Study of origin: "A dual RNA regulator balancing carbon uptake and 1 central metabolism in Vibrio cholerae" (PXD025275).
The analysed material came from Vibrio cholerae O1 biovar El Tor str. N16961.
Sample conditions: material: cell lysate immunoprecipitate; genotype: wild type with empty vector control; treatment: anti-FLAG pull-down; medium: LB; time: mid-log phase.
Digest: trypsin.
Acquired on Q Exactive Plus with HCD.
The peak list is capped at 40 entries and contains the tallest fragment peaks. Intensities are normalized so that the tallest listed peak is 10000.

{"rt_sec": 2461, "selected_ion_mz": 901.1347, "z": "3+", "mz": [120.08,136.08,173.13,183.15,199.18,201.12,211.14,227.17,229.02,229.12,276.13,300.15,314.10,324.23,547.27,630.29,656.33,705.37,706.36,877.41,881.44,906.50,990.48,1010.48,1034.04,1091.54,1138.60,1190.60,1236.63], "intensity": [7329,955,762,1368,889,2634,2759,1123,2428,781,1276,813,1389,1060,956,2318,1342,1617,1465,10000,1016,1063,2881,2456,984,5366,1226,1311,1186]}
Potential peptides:
#1 IIPITQDTPAGEFQVTLGDTAWTAR, fairly high
Modifications: none
Share of listed intensity explained: 72%
Bond coverage: 8 of 24
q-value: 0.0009
Protein: NfeD-like C-terminal domain-containing protein (VC_0975, Q9KTC7)
Observed mass: 2700.382 Da
Peak identities:
| m/z | ion |
|---|---|
| 877.41 | y8 |
| 120.08 | imm. F |
| 1091.54 | y10 |
| 990.48 | y9 |
| 211.14 | int(IP) |
| 201.12 | int(VT) |
| 630.29 | int(PAGEFQ) |
| 705.37 | y6 |
| 183.15 | int(IP-CO) |
| 1190.60 | y11 |
| 276.13 | int(FQ) |
| 1236.63 | b12 |
| 227.17 | b2 |
| 324.23 | b3 |
| 199.18 | a2 |
| 173.13 | int(VT-CO) |